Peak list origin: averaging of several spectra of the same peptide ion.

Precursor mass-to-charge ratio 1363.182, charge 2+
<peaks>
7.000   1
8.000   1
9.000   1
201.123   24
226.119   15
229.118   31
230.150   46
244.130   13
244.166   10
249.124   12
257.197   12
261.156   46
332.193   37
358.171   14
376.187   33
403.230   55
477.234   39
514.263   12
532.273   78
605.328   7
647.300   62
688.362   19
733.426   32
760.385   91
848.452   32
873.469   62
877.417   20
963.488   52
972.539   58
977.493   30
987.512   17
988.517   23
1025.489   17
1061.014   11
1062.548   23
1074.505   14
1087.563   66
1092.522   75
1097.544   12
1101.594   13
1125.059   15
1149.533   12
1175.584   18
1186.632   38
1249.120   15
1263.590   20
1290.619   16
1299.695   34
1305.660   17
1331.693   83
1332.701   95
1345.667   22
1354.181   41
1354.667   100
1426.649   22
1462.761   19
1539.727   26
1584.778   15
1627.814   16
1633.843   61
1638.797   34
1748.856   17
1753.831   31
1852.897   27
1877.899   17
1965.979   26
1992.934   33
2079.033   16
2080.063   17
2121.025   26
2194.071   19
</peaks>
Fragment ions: {"261.156": "y2", "332.193": "y3", "403.230": "y4", "532.273": "y5", "647.300": "y6", "760.385": "y7", "873.469": "y8", "972.539": "y9", "1087.563": "y10", "1186.632": "y11", "1462.761": "y13", "1633.843": "y15", "1748.856": "y16", "1877.899": "y17", "1992.934": "y18", "2121.025": "y19", "1061.014": "y19^2", "1125.059": "y20^2", "1175.584": "y21^2", "1249.120": "y22^2", "1305.660": "y23^2", "229.118": "b2", "376.187": "b3", "477.234": "b4", "605.328": "b5", "733.426": "b6", "848.452": "b7", "977.493": "b8", "1092.522": "b9", "1149.533": "b10", "1263.590": "b11", "1426.649": "b12", "1539.727": "b13", "1638.797": "b14", "1753.831": "b15", "877.417": "b15^2", "1852.897": "b16", "1965.979": "b17", "2194.071": "b19", "1097.544": "b19^2", "244.130": "y2-17", "514.263": "y5-18", "358.171": "b3-18", "1074.505": "b9-18", "201.123": "a2", "1354.181": "parent-18^2", "1354.667": "parent-17^2", "230.150": "TK internal", "249.124": "FT internal", "257.197": "KK internal"}
Match: DIFTKKDEDGNYLVDVILDEAANK
Estimated confidence: 0.99
Close rivals: -
Mods: none | Theoretical neutral mass: 2724.3494 Da | Protein match: 6-phosphogluconate dehydrogenase, decarboxylating (gnd, P00350) | Taxon: Escherichia coli | Order not shown by the fragments: N23-K24

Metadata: Species: Escherichia coli. How were the ions fragmented? By HCD.